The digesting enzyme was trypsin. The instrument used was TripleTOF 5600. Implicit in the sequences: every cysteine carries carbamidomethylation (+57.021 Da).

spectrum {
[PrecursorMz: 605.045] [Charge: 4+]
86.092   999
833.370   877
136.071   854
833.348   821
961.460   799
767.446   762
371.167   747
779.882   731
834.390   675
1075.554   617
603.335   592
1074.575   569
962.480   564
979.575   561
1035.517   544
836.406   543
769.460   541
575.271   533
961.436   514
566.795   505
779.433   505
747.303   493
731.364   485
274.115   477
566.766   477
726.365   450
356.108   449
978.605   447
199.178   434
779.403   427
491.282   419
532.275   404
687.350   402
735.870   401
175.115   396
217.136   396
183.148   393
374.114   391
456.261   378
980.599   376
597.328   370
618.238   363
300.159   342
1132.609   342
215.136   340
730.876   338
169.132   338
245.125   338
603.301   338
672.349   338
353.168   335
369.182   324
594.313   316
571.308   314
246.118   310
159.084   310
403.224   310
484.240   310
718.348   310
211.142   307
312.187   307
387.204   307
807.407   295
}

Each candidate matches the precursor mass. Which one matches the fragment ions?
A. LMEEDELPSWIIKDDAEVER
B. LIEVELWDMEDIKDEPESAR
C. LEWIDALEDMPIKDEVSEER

It is A, LMEEDELPSWIIKDDAEVER. b and y ions that find a matching peak: 11 for A, 0 for B and 0 for C.

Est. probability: 0.99
Peak identities: a_2 at 217.136, y_3 at 403.224, y_4 at 532.275, y_10(2+) at 594.313, y_5 at 603.301, b_5 at 618.238, y_11(2+) at 687.350, y_6 at 718.348, y_12(2+) at 730.876, y_13(2+) at 779.403, y_7 at 833.370, y_8 at 961.460